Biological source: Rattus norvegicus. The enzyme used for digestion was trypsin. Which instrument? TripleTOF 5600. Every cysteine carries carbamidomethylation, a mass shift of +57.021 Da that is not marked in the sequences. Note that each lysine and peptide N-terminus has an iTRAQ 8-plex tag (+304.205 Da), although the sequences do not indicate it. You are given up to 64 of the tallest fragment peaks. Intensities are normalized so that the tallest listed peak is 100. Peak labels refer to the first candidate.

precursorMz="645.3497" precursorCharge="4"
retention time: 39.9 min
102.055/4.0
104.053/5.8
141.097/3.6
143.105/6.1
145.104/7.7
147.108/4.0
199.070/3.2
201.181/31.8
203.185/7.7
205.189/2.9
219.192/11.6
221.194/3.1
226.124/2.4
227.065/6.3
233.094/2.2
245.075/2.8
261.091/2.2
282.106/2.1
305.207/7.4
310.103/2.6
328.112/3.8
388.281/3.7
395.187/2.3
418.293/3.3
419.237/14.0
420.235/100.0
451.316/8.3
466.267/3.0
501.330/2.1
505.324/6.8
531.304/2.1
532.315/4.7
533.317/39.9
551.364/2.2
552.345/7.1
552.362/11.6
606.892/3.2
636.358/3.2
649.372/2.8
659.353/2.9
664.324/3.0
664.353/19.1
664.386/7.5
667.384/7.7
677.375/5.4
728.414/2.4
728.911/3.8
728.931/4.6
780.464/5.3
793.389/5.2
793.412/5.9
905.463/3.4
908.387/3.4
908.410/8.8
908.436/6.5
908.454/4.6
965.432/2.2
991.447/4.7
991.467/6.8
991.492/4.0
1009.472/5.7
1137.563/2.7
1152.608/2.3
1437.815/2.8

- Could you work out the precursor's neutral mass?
  2577.370 Da, where the mass equals 4 times (m/z − 1.00728).

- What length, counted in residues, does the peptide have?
  14 residues long.

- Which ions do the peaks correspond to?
    420.235 b1
  533.317 b2
  664.353 b3
  552.362 y2
  451.316 y1
  667.384 y3
  505.324 a2
  991.467 b6-H2O
  908.436 b5
  227.065 ED-H2O internal
  793.412 b4
  104.053 imm. M
  1009.472 b6
  677.375 EDK internal
  780.464 y4
  728.931 y7²⁺
  102.055 imm. E
  636.358 a3
  606.892 y5²⁺
  245.075 ED internal
  649.372 y3-H2O

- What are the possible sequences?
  {"DIMEDTIEDKLDTK": 0.99}

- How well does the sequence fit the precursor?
  The calculated m/z is 645.3567, so the error is -10.8 ppm.

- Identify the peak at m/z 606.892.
  The ion y5²⁺ gives the peak at m/z 606.892; it corresponds to the last 5 residues (KLDTK), charge 2+.